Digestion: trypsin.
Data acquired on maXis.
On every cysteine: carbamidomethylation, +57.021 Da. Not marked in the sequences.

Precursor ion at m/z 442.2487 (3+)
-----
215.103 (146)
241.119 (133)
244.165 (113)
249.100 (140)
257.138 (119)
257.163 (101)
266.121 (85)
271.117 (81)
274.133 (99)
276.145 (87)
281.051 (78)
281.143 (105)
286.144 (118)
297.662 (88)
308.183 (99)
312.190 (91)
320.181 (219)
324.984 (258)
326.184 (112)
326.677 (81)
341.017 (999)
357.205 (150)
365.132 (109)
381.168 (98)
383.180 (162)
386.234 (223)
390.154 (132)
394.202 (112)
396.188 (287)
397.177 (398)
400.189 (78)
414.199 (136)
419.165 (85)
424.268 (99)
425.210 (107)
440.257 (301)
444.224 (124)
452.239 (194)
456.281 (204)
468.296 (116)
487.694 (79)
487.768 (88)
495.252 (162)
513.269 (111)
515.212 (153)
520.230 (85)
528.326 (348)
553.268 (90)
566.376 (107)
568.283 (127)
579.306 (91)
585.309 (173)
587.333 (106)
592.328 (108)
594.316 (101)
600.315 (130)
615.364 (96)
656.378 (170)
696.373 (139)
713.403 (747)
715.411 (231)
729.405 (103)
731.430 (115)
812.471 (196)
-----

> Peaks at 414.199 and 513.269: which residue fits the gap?
A residue mass of 99.068, that of valine (V), matches the observed gap of 99.070.

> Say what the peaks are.
| m/z | ion |
|---|---|
| 244.165 | y2 +PK |
| 528.326 | y5 +AGR |
| 656.378 | y6 +Q |
| 713.403 | y7 +G |
| 357.205 | y7^2+ |
| 812.471 | y8 +V |
| 456.281 | y9^2+ +V |
| 414.199 | b4 |
| 513.269 | b5 +V |
| 440.257 | y4-NH3 |
| 320.181 | y6-NH3^2+ |
| 696.373 | y7-NH3 |
| 396.188 | b4-H2O |
| 397.177 | b4-NH3 |
| 495.252 | b5-H2O |
| 594.316 | b6-H2O |

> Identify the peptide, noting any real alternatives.
1. QAVDVVGQAGRPK	high

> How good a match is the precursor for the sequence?
The calculated m/z comes out at 442.2492, for an error of -1.2 ppm.

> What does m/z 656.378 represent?
m/z 656.378: y6, the last 6 residues (QAGRPK), charge 1+.